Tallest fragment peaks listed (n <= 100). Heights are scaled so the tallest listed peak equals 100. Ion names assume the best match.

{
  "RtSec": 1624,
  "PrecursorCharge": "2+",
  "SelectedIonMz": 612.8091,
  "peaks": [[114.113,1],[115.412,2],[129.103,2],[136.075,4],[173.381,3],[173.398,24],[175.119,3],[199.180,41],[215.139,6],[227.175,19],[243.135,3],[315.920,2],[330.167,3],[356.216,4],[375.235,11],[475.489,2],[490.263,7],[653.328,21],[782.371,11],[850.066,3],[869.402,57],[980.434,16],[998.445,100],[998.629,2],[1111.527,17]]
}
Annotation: 175.119 y1, 375.235 y3, 490.263 y4, 653.328 y5, 782.371 y6, 869.402 y7, 998.445 y8, 1111.527 y9, 227.175 b2, 356.216 b3, 980.434 y8-H2O, 199.180 a2, 215.139 internal LE-CO, 243.135 internal LE, 330.167 internal LES, 136.075 immonium Y
Peptide matches:
* LLESEYDTVR	0.99
Modified residues: none
Monoisotopic mass: 1223.6034 Da
Error: +0.2 ppm
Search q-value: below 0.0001
From protein: SPBc2 prophage-derived glycosyltransferase SunS (sunS1, A0A0D8FWE2)
Protein positions: 14-23
Order taken from the database: T8-V9

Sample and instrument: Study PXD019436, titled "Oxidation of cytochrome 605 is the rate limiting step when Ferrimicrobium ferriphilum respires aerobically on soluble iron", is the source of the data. The sample derives from Ferrimicrobium acidiphilum DSM 19497. The sample: run type: fraction series; strain: DSM 19497; material: cells; fraction: basic reverse phase fraction 05. The protein sample was treated with trypsin for digestion. The measurements used Orbitrap Fusion as the mass spectrometer and HCD for fragmentation.